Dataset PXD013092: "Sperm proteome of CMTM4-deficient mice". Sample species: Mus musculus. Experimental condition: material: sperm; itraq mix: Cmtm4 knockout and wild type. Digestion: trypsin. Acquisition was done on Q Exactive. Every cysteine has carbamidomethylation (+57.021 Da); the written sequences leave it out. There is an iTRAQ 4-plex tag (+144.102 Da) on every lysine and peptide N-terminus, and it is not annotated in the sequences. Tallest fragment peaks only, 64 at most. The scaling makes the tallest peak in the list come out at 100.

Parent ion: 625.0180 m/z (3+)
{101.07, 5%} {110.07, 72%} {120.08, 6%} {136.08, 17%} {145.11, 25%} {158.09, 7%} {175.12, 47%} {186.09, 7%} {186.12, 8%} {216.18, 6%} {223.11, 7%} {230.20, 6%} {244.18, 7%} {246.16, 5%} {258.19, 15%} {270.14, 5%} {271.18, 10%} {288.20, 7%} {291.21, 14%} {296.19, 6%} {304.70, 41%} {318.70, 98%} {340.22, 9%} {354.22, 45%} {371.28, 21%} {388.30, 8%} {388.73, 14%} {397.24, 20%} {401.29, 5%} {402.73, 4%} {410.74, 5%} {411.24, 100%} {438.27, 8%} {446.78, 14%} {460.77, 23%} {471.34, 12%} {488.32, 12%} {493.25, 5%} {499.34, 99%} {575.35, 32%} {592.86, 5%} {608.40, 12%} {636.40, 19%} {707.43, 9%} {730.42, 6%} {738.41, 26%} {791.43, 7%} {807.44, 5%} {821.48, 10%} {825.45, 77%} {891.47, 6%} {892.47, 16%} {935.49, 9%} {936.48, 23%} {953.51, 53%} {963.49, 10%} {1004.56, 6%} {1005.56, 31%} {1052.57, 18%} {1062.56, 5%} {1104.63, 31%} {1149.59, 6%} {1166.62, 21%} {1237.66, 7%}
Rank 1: LIQHANVQSYSSLIR - 99%
Theoretical neutral mass: 1872.0339 Da; Backbone bonds with an ion: 14 of 14; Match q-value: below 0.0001; Protein match: Syntaxin-binding protein 2 (Stxbp2, Q64324); Residues whose order the peaks leave open: none
Peak labels:
{101.07, 5%}(imm(Q)) {110.07, 72%}(imm(H)) {120.08, 6%}(none) {136.08, 17%}(imm(Y)) {145.11, 25%}(whole tag) {158.09, 7%}(y1-NH3+) {175.12, 47%}(y1+) {186.09, 7%}(AN internal) {186.12, 8%}(none) {216.18, 6%}(none) {223.11, 7%}(none) {230.20, 6%}(a1+) {244.18, 7%}(none) {246.16, 5%}(none) {258.19, 15%}(b1+) {270.14, 5%}(none) {271.18, 10%}(y2-NH3+) {288.20, 7%}(y2+) {291.21, 14%}(none) {296.19, 6%}(none) {304.70, 41%}(none) {318.70, 98%}(b4++) {340.22, 9%}(none) {354.22, 45%}(b5++) {371.28, 21%}(b2+) {388.30, 8%}(none) {388.73, 14%}(none) {397.24, 20%}(none) {401.29, 5%}(y3+) {402.73, 4%}(b6-NH3++) {410.74, 5%}(none) {411.24, 100%}(b6++) {438.27, 8%}(none) {446.78, 14%}(none) {460.77, 23%}(b7++) {471.34, 12%}(a3+) {488.32, 12%}(y4+) {493.25, 5%}(none) {499.34, 99%}(b3+) {575.35, 32%}(y5+) {592.86, 5%}(none) {608.40, 12%}(a4+) {636.40, 19%}(b4+) {707.43, 9%}(b5+) {730.42, 6%}(none) {738.41, 26%}(y6+) {791.43, 7%}(none) {807.44, 5%}(y7-H2O+) {821.48, 10%}(b6+) {825.45, 77%}(y7+) {891.47, 6%}(none) {892.47, 16%}(none) {935.49, 9%}(y8-H2O+) {936.48, 23%}(y8-NH3+) {953.51, 53%}(y8+) {963.49, 10%}(none) {1004.56, 6%}(none) {1005.56, 31%}(none) {1052.57, 18%}(y9+) {1062.56, 5%}(none) {1104.63, 31%}(none) {1149.59, 6%}(y10-NH3+) {1166.62, 21%}(y10+) {1237.66, 7%}(y11+)